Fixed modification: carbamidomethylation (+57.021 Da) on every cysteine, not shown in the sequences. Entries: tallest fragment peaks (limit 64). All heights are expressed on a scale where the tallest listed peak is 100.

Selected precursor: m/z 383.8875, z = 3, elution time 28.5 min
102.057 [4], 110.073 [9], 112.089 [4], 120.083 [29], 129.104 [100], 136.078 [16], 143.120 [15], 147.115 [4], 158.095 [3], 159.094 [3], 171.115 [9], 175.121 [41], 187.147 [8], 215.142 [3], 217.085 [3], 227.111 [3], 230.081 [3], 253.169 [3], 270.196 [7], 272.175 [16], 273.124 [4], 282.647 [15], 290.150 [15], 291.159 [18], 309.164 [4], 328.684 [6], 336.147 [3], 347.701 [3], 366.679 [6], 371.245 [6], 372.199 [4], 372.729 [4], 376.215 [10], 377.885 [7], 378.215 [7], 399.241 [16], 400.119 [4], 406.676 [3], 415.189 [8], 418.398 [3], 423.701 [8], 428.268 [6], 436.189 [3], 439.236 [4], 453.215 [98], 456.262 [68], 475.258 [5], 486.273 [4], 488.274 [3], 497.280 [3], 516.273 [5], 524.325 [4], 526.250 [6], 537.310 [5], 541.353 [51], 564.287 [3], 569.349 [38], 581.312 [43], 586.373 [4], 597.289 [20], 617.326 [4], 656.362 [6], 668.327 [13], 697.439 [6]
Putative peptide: RLEGIKYDR - fairly confident, 90%
Modified residues: none; Bonds covered: 8 of 8; From protein: lipoate--protein ligase (RAK27_07330, A0AAW9K2E4); Location: 298-306; Species: Carnobacterium maltaromaticum; Measured neutral mass: 1148.641 Da; Order not shown by the fragments: none
Peaks accounted for:
102.057 [4] "imm(E)", 110.073 [9] "?", 112.089 [4] "imm(R-NH3)", 120.083 [29] "?", 129.104 [100] "?", 136.078 [16] "imm(Y)", 143.120 [15] "internal-GI-CO", 147.115 [4] "?", 158.095 [3] "y1-NH3", 159.094 [3] "?", 171.115 [9] "internal-GI", 175.121 [41] "y1", 187.147 [8] "?", 215.142 [3] "?", 217.085 [3] "?", 227.111 [3] "y3^2", 230.081 [3] "?", 253.169 [3] "b2-NH3", 270.196 [7] "b2", 272.175 [16] "?", 273.124 [4] "y2-NH3", 282.647 [15] "y4-NH3^2", 290.150 [15] "y2", 291.159 [18] "y4^2", 309.164 [4] "?", 328.684 [6] "?", 336.147 [3] "?", 347.701 [3] "y5^2", 366.679 [6] "?", 371.245 [6] "a3", 372.199 [4] "?", 372.729 [4] "?", 376.215 [10] "y6^2", 377.885 [7] "prec-H2O^3", 378.215 [7] "prec-NH3^3", 399.241 [16] "b3", 400.119 [4] "?", 406.676 [3] "?", 415.189 [8] "?", 418.398 [3] "?", 423.701 [8] "?", 428.268 [6] "a4", 436.189 [3] "y3-NH3", 439.236 [4] "b4-NH3", 453.215 [98] "y3", 456.262 [68] "b4", 475.258 [5] "?", 486.273 [4] "?", 488.274 [3] "b8^2", 497.280 [3] "y8^2", 516.273 [5] "?", 524.325 [4] "?", 526.250 [6] "?", 537.310 [5] "?", 541.353 [51] "a5", 564.287 [3] "y4-NH3", 569.349 [38] "b5", 581.312 [43] "y4", 586.373 [4] "?", 597.289 [20] "?", 617.326 [4] "?", 656.362 [6] "?", 668.327 [13] "?", 697.439 [6] "b6"

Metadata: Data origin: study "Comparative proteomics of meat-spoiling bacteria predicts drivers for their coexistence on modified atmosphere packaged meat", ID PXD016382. Experimental condition: material: bacterial cells; medium: meat simulation medium; time: exponential growth phase. Digestion was done with trypsin. Setup: Q Exactive HF-X, HCD.